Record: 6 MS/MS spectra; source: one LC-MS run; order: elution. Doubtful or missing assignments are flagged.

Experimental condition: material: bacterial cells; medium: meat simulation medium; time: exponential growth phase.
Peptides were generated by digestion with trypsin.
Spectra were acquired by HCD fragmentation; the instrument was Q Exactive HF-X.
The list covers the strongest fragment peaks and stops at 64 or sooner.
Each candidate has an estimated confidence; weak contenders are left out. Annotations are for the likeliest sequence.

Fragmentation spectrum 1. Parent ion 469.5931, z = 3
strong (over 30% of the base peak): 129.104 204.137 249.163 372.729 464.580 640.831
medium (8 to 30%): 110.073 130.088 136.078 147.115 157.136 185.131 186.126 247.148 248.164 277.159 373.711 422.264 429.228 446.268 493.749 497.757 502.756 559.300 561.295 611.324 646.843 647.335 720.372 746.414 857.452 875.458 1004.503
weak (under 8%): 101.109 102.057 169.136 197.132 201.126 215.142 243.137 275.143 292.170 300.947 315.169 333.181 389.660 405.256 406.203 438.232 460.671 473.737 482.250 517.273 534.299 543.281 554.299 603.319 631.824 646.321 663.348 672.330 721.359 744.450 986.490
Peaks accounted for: Imm-K (101.109); Imm-E (102.057); Imm-H (110.073); y1-H2O (129.104); y1-NH3 (130.088); y1 (147.115); a2 (157.136); b2 (185.131); y2 (248.164); y7++ (429.228); y8++ (497.757); y9++ (554.299); y10++ (611.324); y11++ (646.843); y7 (857.452)
Sequence: LANLHHEETLTK with an M+1 precursor
Assignment confidence: fairly high
Mods: none; Calculated mass: 1404.7361 Da; Order not shown by the fragments: H6-L10
Probable second peptide in the scan: KYIEEGKDLEGK, charge 3, m/z 470.26; its peaks: y2 (204.137); b2 (292.170); y3 (333.181); b3 (405.256); y4 (446.268); b4 (534.299); y5 (561.295); b5 (663.348); y7 (746.414); y8 (875.458); y9 (1004.503)

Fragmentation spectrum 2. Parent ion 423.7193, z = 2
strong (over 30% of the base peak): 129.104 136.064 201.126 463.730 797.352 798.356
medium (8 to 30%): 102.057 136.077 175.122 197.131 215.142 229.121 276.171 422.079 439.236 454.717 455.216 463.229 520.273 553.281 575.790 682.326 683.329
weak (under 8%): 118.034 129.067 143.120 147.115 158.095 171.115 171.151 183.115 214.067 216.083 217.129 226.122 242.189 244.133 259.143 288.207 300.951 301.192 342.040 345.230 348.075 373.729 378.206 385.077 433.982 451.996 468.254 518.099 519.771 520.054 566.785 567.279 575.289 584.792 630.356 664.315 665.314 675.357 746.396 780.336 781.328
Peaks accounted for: none
Sequence: not identified

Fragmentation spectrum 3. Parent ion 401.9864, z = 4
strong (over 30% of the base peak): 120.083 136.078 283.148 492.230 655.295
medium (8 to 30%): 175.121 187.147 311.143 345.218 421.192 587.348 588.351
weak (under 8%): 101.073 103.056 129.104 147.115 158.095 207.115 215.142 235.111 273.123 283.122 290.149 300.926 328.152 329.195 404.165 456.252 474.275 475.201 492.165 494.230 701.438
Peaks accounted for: none
Sequence: no confident match

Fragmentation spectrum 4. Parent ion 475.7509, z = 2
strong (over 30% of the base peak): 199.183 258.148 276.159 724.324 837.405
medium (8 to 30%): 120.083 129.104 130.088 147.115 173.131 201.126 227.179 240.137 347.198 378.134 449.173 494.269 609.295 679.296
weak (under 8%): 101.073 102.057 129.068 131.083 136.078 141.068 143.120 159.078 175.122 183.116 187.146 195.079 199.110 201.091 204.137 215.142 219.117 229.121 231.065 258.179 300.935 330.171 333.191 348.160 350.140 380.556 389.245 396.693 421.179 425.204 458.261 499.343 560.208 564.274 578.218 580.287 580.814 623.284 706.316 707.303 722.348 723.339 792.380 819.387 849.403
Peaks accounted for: Imm-E (102.057); Imm-F (120.083); y1-H2O (129.104); y1-NH3 (130.088); y1 (147.115); b2 (231.065); a3 (350.140); b3 (378.134); a4 (421.179); b4 (449.173); b5-H2O (560.208); b5 (578.218)
Sequence: DDFAEIIK
Assignment confidence: medium

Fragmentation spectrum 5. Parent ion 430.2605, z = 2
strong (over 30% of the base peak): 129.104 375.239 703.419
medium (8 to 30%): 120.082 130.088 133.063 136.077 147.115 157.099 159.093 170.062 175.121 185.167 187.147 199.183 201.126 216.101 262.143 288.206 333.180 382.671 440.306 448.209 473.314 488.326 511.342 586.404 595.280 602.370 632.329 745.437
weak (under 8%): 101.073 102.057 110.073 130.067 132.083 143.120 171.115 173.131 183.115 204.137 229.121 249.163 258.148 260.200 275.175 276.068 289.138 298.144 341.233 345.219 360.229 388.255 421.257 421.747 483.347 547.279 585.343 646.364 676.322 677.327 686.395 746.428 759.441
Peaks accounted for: a2 (129.104); b2 (157.099); y1 (175.121); b3 (258.148); y2 (288.206); y3 (375.239); precursor-H2O++ (421.257); precursor-NH3++ (421.747); y4 (488.326); y5-NH3 (585.343); y5 (602.370); y6-NH3 (686.395); y6 (703.419)
Sequence: GVTNISIR
Assignment confidence: low
Other candidates: GVTNLSLR, low
These differ only by I and L, which have the same mass.

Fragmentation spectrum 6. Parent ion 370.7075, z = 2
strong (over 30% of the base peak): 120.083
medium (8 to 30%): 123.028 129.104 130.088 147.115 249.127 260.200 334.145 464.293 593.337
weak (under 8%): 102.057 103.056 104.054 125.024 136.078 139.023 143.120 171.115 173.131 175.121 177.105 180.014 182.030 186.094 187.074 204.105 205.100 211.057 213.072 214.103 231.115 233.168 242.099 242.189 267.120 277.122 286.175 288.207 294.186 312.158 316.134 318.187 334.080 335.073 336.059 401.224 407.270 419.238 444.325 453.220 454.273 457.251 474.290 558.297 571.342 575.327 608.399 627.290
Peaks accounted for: none
Sequence: no reliable match